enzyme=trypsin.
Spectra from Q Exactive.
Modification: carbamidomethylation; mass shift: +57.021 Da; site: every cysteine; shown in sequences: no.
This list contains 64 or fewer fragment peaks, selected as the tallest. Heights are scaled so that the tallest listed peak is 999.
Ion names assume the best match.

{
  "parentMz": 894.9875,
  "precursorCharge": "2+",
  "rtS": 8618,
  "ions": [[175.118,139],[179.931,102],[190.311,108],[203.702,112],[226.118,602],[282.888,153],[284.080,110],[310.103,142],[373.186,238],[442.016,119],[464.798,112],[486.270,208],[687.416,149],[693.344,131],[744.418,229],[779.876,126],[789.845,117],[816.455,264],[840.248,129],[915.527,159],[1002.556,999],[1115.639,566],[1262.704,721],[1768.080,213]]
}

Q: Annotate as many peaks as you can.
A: [(175.118, "y1"), (226.118, "internal PQ"), (373.186, "internal PQF"), (486.270, "internal PQFL"), (687.416, "y6"), (744.418, "y13(2+)"), (816.455, "y7"), (915.527, "y8"), (1002.556, "y9"), (1115.639, "y10"), (1262.704, "y11")]

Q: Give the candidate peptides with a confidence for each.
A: LGMPQFLSVEAQSLLR
Certainty: 0.99

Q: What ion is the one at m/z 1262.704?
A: Peak at m/z 1262.704, assigned y11: the last 11 residues (FLSVEAQSLLR), charge 1+.

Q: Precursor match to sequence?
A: Calc. m/z 894.9875, error 0.0 ppm.

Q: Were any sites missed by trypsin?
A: Missed sites: 0.

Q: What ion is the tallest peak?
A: m/z 1002.556 corresponds to y9, i.e. the last 9 residues (SVEAQSLLR), charge 1+.